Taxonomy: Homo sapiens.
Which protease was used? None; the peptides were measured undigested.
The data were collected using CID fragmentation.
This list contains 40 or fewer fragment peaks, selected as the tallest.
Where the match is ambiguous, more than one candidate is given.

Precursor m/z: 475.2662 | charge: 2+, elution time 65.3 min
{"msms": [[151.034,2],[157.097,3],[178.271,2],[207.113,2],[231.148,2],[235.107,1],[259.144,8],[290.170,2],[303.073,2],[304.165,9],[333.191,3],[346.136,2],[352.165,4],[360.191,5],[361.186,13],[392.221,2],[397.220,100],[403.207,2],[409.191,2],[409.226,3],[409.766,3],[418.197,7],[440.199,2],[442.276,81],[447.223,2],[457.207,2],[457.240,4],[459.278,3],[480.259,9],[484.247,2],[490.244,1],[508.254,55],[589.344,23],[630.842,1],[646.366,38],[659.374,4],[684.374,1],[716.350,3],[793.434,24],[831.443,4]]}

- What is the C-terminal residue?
  R (arginine).

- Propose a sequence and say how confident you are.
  {"GVFGFPLGR": 0.99}

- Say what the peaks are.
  {"y_4": 442.276, "y_5": 589.344, "y_6": 646.366, "y_7": 793.434, "y_7^2": 397.220, "b_2": 157.097, "b_3": 304.165, "b_4": 361.186, "b_5": 508.254, "b_5-H2O": 490.244, "a_4": 333.191, "a_5": 480.259, "internal-FGF": 352.165}

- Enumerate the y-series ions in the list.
  y4, y5, y6 and y7.

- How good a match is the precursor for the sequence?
  The computed m/z is 475.2663; the error is therefore -0.3 ppm.

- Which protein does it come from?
  Protein mono-ADP-ribosyltransferase PARP14 (PARP14, Q460N5), residues 924 to 932.